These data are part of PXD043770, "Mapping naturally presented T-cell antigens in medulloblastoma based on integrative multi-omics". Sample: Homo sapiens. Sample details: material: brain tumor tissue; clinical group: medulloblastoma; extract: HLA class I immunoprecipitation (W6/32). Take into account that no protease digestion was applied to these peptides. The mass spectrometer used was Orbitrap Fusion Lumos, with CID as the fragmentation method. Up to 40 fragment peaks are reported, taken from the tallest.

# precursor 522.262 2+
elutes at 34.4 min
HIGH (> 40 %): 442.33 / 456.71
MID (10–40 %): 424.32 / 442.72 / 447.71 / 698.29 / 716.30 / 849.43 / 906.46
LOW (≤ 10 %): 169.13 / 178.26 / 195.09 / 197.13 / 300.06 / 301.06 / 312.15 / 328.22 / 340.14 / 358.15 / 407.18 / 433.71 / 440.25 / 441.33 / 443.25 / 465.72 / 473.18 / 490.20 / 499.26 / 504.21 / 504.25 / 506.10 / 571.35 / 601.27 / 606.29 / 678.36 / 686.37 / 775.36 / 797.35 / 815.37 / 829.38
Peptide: HGYDKDPVL - 99%
Mods: none | Calculated mass: 1042.5084 Da | Matched intensity: 61% | Cleavages seen: 8 of 8 | Taxon: Homo sapiens | Precursor neutral mass: 1042.509 Da | Order not shown by the fragments: none
Ion assignments: b8++ = 456.71; b6-H2O = 698.29; b6 = 716.30; y8 = 906.46; b8-H2O++ = 447.71; y7 = 849.43; y3 = 328.22; b4 = 473.18; int(PV-CO) = 169.13; b5 = 601.27; b2 = 195.09; int(PV) = 197.13; b7++ = 407.18; b3-H2O = 340.14; y6 = 686.37; b3 = 358.15; y5 = 571.35; int(KDPV) = 440.25; int(DPV) = 312.15; y4 = 443.25